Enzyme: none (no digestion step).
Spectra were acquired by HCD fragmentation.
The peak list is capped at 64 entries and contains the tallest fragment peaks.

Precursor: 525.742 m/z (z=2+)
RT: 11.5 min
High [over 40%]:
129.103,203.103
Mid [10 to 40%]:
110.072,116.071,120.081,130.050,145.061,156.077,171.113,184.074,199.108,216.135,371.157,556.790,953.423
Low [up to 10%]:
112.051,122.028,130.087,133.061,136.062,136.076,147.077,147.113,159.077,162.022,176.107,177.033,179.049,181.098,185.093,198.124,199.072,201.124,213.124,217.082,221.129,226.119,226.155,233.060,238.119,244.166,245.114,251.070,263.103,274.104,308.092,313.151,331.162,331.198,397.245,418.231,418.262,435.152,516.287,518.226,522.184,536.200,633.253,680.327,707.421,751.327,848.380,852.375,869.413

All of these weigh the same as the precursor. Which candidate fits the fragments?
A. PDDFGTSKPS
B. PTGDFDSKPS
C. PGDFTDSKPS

B
Matched b and y ions: 6 for A, 11 for B and 7 for C.

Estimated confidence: very high
Annotated peaks: immonium F = 120.081 | a2 = 171.113 | b2-H2O = 181.098 | y2-H2O = 185.093 | b2 = 199.108 | y2 = 203.103 | b3-H2O = 238.119 | internal TGD = 274.104 | internal DSK-H2O = 313.151 | internal DSK = 331.162 | y3 = 331.198 | b4 = 371.157 | y4 = 418.231 | internal GDFD = 435.152 | b5 = 518.226 | b6 = 633.253 | y6 = 680.327 | b8 = 848.380 | y8 = 852.375 | y9 = 953.423